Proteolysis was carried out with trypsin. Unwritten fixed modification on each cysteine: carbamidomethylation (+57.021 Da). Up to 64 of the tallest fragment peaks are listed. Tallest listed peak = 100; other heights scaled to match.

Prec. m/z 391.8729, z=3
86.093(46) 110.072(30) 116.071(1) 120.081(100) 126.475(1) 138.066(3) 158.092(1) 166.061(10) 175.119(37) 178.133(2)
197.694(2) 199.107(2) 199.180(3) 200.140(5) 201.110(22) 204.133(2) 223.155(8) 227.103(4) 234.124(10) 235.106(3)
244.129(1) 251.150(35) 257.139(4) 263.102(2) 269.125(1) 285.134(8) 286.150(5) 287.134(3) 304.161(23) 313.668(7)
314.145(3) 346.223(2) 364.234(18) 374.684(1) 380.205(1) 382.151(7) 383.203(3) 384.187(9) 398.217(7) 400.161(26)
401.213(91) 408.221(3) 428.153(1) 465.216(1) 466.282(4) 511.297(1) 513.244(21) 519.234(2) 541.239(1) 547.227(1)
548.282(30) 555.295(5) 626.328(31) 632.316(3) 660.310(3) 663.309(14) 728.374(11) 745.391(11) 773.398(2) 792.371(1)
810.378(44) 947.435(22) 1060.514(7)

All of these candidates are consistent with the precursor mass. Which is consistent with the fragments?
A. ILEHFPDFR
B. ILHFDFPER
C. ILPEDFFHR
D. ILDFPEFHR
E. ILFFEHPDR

B, that is, ILHFDFPER.

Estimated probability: 99%
Assigned peaks: immonium F at 120.081 | y3 at 401.213 | y6 at 810.378 | y1 at 175.119 | internal LH at 251.150 | b5 at 626.328 | immonium H at 110.072 | y4 at 548.282 | internal HFD at 400.161 | y2 at 304.161 | y3++ at 201.110 | y7 at 947.435 | internal LHFD at 513.244 | b3 at 364.234 | y5 at 663.309 | y3-NH3 at 384.187 | internal HF at 285.134 | internal LH-CO at 223.155 | y8 at 1060.514 | internal LHF at 398.217 | b5++ at 313.668 | y2-H2O at 286.150 | internal HF-CO at 257.139 | internal PE at 227.103 | a2 at 199.180 | y3-H2O at 383.203 | internal FD-CO at 235.106 | y2-NH3 at 287.134 | b3-H2O at 346.223 | internal FD at 263.102 | internal PE-CO at 199.107 | b6 at 773.398 | b4 at 511.297 | internal HFDF at 547.227 | y1-NH3 at 158.092 | y7-H2O++ at 465.216 | y6-H2O at 792.371